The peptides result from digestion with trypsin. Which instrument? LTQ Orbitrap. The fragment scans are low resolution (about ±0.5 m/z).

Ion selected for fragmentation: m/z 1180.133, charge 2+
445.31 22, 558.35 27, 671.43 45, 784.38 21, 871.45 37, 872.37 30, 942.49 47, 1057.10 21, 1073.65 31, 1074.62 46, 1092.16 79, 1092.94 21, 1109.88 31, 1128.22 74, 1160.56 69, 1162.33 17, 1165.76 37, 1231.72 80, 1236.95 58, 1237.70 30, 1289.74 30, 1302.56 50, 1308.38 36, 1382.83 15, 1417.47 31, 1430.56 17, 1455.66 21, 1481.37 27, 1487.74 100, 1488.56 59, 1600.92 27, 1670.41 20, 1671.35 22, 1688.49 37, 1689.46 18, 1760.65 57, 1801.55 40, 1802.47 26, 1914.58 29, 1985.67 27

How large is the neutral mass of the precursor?
Multiplying (m/z − 1.00728) by 2 gives a neutral mass of 2358.251 Da.

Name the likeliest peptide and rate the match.
SPVTTLC[Carbamidomethyl]IGQAASMASLLLAAGAR, almost certain, 99%

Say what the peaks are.
445.31 [y5] | 558.35 [y6] | 671.43 [y7] | 784.38 [y8] | 871.45 [y9] | 942.49 [y10] | 1073.65 [y11] | 1160.56 [y12] | 1231.72 [y13] | 1302.56 [y14] | 1430.56 [y15] | 1487.74 [y16] | 1600.92 [y17] | 1760.65 [y18] | 1417.47 [b14] | 1985.67 [b20]

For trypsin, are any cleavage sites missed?
Missed sites: 0.

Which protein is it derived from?
ATP-dependent Clp protease proteolytic subunit (Os04g0525600, Q0JBL5), residues 169 to 192 (other genes whose proteins hold it: 2).